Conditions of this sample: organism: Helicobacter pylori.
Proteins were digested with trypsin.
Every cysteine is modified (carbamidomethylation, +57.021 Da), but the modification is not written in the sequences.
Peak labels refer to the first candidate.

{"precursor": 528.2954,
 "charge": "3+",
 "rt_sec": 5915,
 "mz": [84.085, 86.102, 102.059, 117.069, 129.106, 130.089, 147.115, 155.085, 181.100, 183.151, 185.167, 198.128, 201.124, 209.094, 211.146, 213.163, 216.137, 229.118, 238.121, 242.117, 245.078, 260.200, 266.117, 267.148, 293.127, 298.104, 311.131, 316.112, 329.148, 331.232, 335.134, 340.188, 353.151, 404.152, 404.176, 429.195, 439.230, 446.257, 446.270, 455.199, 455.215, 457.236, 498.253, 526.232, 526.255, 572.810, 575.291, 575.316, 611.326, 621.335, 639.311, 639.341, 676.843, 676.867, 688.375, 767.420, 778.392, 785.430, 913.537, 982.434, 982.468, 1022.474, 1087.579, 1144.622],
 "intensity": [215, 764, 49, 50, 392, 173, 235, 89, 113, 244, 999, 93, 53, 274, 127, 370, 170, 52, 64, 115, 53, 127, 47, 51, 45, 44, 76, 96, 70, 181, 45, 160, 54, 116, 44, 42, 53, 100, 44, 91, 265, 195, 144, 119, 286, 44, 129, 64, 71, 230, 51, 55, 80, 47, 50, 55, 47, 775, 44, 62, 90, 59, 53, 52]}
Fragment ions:
ion	m/z
y1	147.12
a2	185.17
b2	213.16
y2	260.20
int. EDA-H2O	298.10
int. EDA	316.11
y3	331.23
int. PIE	340.19
int. IEDA	429.20
y4	446.26
int. PGSSK	457.24
y11²⁺	572.81
y5	575.29
y12²⁺	621.34
y13-H2O²⁺	676.87
y6	688.38
y7-H2O	767.42
y7	785.43
y8	913.54
y10	1087.58
y11	1144.62
Call: LVEPGSSKPIEDALK
Assignment confidence: 50%
Alternatives: LVEPGSSKPIEDAIK, 50%
Leucine and isoleucine cannot be told apart here.